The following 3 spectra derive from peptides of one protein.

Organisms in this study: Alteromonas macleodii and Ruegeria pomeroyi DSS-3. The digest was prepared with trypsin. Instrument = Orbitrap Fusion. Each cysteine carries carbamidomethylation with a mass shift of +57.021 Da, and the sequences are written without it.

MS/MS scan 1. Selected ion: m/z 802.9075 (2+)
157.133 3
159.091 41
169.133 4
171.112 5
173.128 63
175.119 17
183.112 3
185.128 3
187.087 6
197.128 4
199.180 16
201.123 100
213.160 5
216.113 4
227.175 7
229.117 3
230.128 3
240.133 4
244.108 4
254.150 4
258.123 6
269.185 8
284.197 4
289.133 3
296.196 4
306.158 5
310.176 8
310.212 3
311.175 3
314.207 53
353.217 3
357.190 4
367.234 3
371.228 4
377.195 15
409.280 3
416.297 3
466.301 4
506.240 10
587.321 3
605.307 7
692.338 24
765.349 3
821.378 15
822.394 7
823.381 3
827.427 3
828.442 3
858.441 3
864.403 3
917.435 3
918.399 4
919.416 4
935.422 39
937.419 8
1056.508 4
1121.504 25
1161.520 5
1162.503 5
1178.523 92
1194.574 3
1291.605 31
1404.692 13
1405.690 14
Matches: {"TVLLGWNESVEAMR": "99%"}
Ions assigned:
  175.119 y(1)
  306.158 y(2)
  377.195 y(3)
  506.240 y(4)
  605.307 y(5)
  692.338 y(6)
  821.378 y(7)
  935.422 y(8)
  1121.504 y(9)
  1178.523 y(10)
  1291.605 y(11)
  1404.692 y(12)
  201.123 b(2)
  314.207 b(3)
  289.133 y(2)-NH3
  918.399 y(8)-NH3
  183.112 b(2)-H2O
  296.196 b(3)-H2O
  409.280 b(4)-H2O
  466.301 b(5)-H2O
  173.128 a(2)
  171.112 internal LG
  199.180 internal LL-CO
  213.160 internal VL
  216.113 internal GW-CO
  227.175 internal LL
  229.117 internal VE
  244.108 internal GW
  284.197 internal LLG
  357.190 internal LGW
  159.091 imm. W
  1405.690 y(12) isotope

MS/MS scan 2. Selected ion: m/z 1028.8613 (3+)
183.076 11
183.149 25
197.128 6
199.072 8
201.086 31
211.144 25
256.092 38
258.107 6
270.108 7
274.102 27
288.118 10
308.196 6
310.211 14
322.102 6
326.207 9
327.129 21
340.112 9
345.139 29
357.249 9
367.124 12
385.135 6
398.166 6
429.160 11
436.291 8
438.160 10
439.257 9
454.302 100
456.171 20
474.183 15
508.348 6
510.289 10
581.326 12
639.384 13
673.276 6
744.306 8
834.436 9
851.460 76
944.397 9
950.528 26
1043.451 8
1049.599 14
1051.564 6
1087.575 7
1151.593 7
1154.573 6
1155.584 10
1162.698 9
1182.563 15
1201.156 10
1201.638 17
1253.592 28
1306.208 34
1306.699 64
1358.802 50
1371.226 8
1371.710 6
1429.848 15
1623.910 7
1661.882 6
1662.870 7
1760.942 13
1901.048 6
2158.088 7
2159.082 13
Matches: {"GSEAEPIVEAAMFEGHAPVLVVPDNAPPLK": "99%"}
Ions assigned:
  357.249 y(3)
  454.302 y(4)
  639.384 y(6)
  851.460 y(8)
  950.528 y(9)
  1049.599 y(10)
  1162.698 y(11)
  1358.802 y(13)
  1429.848 y(14)
  1623.910 y(16)
  1051.564 y(20) 2+
  1151.593 y(22) 2+
  1201.156 y(23) 2+
  1306.208 y(25) 2+
  274.102 b(3)
  345.139 b(4)
  474.183 b(5)
  436.291 y(4)-H2O
  834.436 y(8)-NH3
  256.092 b(3)-H2O
  327.129 b(4)-H2O
  456.171 b(5)-H2O
  183.076 internal EA-H2O
  183.149 internal PI-CO
  197.128 internal PV
  201.086 internal EA
  211.144 internal PI
  270.108 internal SEA-H2O
  288.118 internal SEA
  308.196 internal PPL
  310.211 internal PIV
  398.166 internal PDNA
  439.257 internal EPIV
  508.348 internal PVLVV
  510.289 internal PIVEA
  581.326 internal PIVEAA
  1306.699 y(25) 2+ isotope

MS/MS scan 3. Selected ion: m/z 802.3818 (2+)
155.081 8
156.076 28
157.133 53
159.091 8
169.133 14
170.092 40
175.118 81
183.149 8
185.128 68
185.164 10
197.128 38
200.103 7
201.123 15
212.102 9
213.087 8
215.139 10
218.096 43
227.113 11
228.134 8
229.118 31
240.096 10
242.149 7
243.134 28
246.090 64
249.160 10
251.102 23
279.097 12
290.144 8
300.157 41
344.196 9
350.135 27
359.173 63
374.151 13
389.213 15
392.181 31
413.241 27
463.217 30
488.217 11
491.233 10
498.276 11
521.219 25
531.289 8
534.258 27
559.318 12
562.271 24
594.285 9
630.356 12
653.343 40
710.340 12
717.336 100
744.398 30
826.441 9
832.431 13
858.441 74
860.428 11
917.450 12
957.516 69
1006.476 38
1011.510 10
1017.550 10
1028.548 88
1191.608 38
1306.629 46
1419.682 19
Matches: {"NMLEQATVPVFM[Oxidation]AH": "99%"}
Ions assigned:
  156.076 y(1)
  227.113 y(2)
  374.151 y(3)
  521.219 y(4)
  717.336 y(6)
  917.450 y(8)
  246.090 b(2)
  359.173 b(3)
  488.217 b(4)
  653.343 y(6)-CH4SO
  218.096 a(2)
  344.196 internal PVF
  491.233 internal PVFM[Oxidation]
  562.271 internal PVFM[Oxidation]A
Another precursor seems to contribute: LAIDYAVNNAGIVDR (2+), giving y(1) 175.118, b(2) 185.128, y(2) 290.144, y(3) 389.213, b(4) 413.241, y(5) 559.318, y(6) 630.356, y(7) 744.398, y(8) 858.441, y(9) 957.516, y(10) 1028.548, y(11) 1191.608, y(12) 1306.629

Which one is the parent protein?
Universal stress protein family protein (SPO3527, Q5LMN6, Ruegeria pomeroyi).

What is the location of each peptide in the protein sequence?
GSEAEPIVEAAMFEGHAPVLVVPDNAPPLK (124-153), TVLLGWNESVEAMR (157-170), NMLEQATVPVFMAH (266-279).

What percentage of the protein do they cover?
Coverage by residue: 58 of 279 (21%).